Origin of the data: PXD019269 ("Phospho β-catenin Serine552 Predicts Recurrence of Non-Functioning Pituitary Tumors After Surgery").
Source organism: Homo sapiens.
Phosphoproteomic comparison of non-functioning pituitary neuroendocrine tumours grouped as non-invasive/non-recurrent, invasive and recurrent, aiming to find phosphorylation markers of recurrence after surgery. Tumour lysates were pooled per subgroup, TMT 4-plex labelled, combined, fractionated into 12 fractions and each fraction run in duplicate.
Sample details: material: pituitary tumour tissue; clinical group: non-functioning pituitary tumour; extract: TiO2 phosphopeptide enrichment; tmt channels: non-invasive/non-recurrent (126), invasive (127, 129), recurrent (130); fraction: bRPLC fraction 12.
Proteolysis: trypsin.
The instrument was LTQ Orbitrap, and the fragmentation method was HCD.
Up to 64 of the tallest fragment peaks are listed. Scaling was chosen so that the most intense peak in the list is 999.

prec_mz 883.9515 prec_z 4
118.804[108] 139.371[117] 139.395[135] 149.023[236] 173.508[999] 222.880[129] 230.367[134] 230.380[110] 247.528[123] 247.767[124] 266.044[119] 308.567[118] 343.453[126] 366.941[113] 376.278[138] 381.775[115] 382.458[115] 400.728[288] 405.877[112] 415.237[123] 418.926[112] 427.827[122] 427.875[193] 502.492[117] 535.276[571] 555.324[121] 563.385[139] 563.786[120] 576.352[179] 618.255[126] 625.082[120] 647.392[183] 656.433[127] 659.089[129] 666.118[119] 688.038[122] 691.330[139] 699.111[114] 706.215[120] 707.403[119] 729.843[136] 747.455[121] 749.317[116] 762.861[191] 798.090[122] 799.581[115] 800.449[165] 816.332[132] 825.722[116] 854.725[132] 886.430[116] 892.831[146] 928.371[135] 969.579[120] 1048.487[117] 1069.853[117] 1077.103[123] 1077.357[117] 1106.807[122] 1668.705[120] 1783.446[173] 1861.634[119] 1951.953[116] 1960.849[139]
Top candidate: [+229.1629]-LREGDGPDGPADDGAGAQADLEHSLLVAAEK[+229.1629] (60%)
Precursor neutral mass: 3531.777 Da
Peaks accounted for: 376.278 is y1, 400.728 is b5²⁺, 535.276 is b8²⁺, 563.786 is b9²⁺, 576.352 is y3, 647.392 is y4, 762.861 is b13²⁺, 800.449 is b5